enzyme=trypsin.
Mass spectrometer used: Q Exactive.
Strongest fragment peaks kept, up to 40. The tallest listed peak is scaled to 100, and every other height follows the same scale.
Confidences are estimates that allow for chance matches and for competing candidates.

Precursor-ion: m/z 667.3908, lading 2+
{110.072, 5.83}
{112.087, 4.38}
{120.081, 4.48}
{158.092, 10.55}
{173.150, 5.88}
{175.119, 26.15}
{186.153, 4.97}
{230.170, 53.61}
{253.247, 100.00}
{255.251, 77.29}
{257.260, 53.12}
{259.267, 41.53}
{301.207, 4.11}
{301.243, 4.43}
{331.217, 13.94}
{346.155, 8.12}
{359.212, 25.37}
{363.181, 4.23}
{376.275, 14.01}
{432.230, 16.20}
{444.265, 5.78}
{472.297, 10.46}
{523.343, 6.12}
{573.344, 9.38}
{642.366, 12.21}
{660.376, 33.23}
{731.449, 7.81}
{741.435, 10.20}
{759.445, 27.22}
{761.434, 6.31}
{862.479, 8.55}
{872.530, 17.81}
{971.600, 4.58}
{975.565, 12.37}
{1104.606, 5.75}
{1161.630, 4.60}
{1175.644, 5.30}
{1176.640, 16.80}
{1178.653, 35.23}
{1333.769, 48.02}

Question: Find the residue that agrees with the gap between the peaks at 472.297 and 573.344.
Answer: Observed difference: 101.047. Matching residue: threonine (T). Residue mass: 101.048.

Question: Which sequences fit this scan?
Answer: [TMT6plex]-EITSVLVGMR
Match probability: 0.99
Runners-up: none found

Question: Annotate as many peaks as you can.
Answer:
230.17: tag ion
1333.77: precursor+
660.38: b4+
759.45: b5+
175.12: y1+
359.21: b1+
872.53: b6+
331.22: a1+
975.57: y9+
642.37: b4-H2O+
158.09: y1-NH3+
472.30: b2+
741.44: b5-H2O+
573.34: b3+
862.48: y8+
346.16: y3-NH3+
731.45: a5+
761.43: y7+
971.60: b7+
112.09: imm(R-NH3)
363.18: y3+